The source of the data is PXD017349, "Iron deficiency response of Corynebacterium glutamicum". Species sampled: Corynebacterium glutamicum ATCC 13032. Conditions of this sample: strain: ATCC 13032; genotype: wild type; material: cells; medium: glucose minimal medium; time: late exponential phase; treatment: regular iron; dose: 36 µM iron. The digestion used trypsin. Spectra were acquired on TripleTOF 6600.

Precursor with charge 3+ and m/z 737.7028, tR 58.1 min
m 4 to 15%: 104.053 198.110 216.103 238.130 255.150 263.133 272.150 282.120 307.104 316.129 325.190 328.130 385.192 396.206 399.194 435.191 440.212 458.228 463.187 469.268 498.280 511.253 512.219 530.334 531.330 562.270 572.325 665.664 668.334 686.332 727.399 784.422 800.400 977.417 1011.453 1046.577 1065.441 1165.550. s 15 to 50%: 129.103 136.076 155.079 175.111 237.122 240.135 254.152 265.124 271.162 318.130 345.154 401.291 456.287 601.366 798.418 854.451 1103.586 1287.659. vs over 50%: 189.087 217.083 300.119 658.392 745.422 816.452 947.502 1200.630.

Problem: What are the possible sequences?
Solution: SETYVSEKSPGVMASGAELIR
Reliability: 99%

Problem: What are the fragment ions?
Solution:
m/z 401.291: y(3) +LIR
m/z 530.334: y(4) +E
m/z 601.366: y(5) +A
m/z 658.392: y(6) +G
m/z 745.422: y(7) +S
m/z 816.452: y(8) +A
m/z 947.502: y(9) +M
m/z 1046.577: y(10) +V
m/z 1103.586: y(11) +G
m/z 1200.630: y(12) +P
m/z 1287.659: y(13) +S
m/z 217.083: b(2) +SE
m/z 318.130: b(3) +T
m/z 1011.453: b(9)
m/z 1165.550: b(11) +PG
m/z 727.399: y(7)-H2O
m/z 300.119: b(3)-H2O
m/z 463.187: b(4)-H2O
m/z 189.087: a(2)
m/z 254.152: internal PGV
m/z 385.192: internal PGVM
m/z 104.053: immonium M
m/z 136.076: immonium Y

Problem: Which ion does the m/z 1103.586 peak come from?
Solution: The m/z 1103.586 peak is y(11), meaning the last 11 residues (GVMASGAELIR), charge 1+.

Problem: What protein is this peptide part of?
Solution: L-threonine dehydratase biosynthetic IlvA (ilvA, Q04513), residues 2 to 22.

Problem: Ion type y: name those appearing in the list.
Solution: y3, y4, y5, y6, y7, y8, y9, y10, y11, y12 and y13.